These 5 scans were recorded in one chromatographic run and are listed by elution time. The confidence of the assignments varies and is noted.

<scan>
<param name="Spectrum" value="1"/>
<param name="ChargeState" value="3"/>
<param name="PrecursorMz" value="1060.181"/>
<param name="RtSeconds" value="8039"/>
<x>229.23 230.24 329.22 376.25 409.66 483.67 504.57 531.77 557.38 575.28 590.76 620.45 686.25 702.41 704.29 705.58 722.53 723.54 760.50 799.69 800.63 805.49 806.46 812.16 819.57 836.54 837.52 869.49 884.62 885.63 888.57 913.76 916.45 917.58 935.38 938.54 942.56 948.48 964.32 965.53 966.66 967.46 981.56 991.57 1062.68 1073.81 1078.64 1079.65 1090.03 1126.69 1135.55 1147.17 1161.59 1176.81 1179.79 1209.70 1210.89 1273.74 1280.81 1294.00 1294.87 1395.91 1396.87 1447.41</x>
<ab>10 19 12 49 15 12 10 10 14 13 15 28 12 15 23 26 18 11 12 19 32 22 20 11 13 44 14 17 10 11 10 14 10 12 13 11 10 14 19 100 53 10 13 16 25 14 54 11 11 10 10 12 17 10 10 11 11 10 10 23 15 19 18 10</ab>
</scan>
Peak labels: 376.25 y1; 504.57 y2; 722.53 y3; 869.49 y4; 1126.69 y6; 1273.74 y7; 620.45 b3; 836.54 b5; 965.53 b6; 1078.64 b7; 1179.79 b8; 948.48 b6-NH3; 1161.59 b8-H2O; 723.54 y3 M+1; 837.52 b5 M+1; 966.66 b6 M+1; 1079.65 b7 M+1
Proposed peptides:
1. (tmt)-FQDSEEITNIELADAFEQM(ox)W(diox)QK(tmt) (prob. 90%)
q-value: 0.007

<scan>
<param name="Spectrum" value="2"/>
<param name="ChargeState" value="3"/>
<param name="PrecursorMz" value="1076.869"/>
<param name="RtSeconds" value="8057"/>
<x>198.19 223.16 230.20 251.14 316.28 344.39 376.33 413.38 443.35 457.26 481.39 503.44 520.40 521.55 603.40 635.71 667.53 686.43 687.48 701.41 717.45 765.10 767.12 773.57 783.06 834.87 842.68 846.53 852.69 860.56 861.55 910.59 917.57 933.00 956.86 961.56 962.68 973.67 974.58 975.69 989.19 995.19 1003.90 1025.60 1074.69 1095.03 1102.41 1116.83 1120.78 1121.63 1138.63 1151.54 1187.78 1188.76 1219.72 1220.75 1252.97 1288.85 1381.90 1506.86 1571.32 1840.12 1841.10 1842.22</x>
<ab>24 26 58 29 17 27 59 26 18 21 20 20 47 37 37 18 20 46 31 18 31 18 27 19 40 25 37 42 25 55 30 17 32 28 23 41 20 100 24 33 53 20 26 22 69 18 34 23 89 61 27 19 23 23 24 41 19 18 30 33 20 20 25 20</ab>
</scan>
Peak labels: 376.33 y1; 520.40 y3; 667.53 y4; 910.59 y6; 1025.60 y7; 1138.63 y8; 961.56 y15++; 344.39 b1; 457.26 b2; 686.43 b4; 773.57 b5; 860.56 b6; 973.67 b7; 1120.78 b8; 1219.72 b9; 1506.86 b12; 1840.12 b15; 989.19 b16++; 1102.41 b18++; 503.44 y3-NH3; 852.69 y13-H2O++; 1288.85 b10-H2O; 316.28 a1; 974.58 b7 M+1; 1121.63 b8 M+1; 1841.10 b15 M+1
Proposed peptides:
1. (tmt)-NLNDSSLFVSAEEFGHLLDENM(ox)GSK(tmt) at M+1 (prob. 99%)
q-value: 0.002

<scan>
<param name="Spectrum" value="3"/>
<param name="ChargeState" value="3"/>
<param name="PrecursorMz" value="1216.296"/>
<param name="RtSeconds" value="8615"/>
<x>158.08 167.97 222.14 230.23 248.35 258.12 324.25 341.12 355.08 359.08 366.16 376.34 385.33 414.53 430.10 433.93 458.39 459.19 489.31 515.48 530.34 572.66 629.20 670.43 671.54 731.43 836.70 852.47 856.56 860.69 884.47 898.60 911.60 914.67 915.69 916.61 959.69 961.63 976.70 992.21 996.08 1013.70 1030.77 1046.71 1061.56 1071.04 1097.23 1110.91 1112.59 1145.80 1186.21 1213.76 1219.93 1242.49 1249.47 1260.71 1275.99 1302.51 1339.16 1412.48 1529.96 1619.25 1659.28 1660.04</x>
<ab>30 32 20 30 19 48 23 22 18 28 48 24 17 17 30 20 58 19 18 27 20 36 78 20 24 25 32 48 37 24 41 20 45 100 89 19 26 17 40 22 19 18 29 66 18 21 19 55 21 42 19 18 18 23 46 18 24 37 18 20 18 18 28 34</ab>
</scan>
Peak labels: 376.34 y1; 860.69 y5; 959.69 y6; 1030.77 y7; 1145.80 y8; 458.39 b2; 670.43 b4; 914.67 b6; 1013.70 y7-NH3; 1213.76 b9-H2O
Proposed peptides:
1. (tmt)-EVLVEDMVSQEEAQGLPSSELDAVENQLK(tmt) at M+2 (prob. 90%)
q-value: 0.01

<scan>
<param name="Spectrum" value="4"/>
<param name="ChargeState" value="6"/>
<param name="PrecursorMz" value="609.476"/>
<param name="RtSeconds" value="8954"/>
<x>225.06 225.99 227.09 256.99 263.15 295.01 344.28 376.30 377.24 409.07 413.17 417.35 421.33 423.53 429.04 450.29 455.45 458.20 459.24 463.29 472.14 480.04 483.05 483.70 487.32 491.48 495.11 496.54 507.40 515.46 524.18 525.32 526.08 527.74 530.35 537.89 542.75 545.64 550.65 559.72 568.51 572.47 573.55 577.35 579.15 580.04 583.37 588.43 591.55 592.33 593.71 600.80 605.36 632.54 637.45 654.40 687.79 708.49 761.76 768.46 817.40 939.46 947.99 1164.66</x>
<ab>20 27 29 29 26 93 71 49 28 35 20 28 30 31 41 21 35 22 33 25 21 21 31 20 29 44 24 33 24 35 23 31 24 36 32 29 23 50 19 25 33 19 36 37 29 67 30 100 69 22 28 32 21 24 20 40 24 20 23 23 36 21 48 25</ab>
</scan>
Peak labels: 376.30 y1; 491.48 y2; 588.43 y3; 344.28 b1; 654.40 b4; 817.40 b5; 1164.66 b8; 632.54 b9++; 637.45 b4-NH3
Proposed peptides:
1. (tmt)-NPVNYFAEVEQIAFDPSNM(ox)PPGIEASPDK(tmt) at M+1 (prob. 85%)
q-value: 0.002

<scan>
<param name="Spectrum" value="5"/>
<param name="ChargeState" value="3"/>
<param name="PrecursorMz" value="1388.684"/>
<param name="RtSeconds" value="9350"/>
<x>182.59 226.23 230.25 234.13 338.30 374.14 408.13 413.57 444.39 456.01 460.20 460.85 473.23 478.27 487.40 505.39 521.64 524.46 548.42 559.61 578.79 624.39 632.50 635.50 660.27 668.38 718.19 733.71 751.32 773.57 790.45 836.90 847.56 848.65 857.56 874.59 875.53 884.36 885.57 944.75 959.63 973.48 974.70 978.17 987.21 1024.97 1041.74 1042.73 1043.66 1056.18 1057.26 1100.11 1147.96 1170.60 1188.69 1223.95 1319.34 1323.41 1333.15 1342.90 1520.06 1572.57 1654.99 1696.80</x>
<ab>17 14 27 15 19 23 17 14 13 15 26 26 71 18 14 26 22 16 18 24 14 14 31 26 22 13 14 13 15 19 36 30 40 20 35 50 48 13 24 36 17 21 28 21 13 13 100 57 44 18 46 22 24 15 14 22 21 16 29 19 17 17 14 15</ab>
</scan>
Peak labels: 505.39 y2; 733.71 y4; 790.45 y5; 847.56 y6; 944.75 y7; 473.23 y7++; 1041.74 y8; 521.64 y8++; 635.50 y10++; 460.20 b2; 660.27 b4; 773.57 b5; 874.59 b6; 973.48 b7; 632.50 a4; 487.40 y2-H2O or b7++; 848.65 y6 M+1; 1042.73 y8 M+1
Proposed peptides:
1. (tmt)-DDSIITVLTGN(deam)GDYYSSGNDLTNFTDIPPGGVEEK(tmt) at M+1 (prob. 45%)
2. (tmt)-DDSIITVLTGNGDYYSSGNDLTNFTDIPPGGVEEK(tmt) at M+2 (prob. 25%)
3. (tmt)-DDSIITVLTGNGDYYSSGNDLTN(deam)FTDIPPGGVEEK(tmt) at M+1 (prob. 10%)
4. (tmt)-DDSIITVLTGNGDYYSSGN(deam)DLTNFTDIPPGGVEEK(tmt) at M+1 (prob. 10%)

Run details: The sample was taken from Homo sapiens. Proteins were digested with trypsin. Instrument: Orbitrap Fusion, HCD. Fragment masses are of low resolution, good to about 0.5 m/z.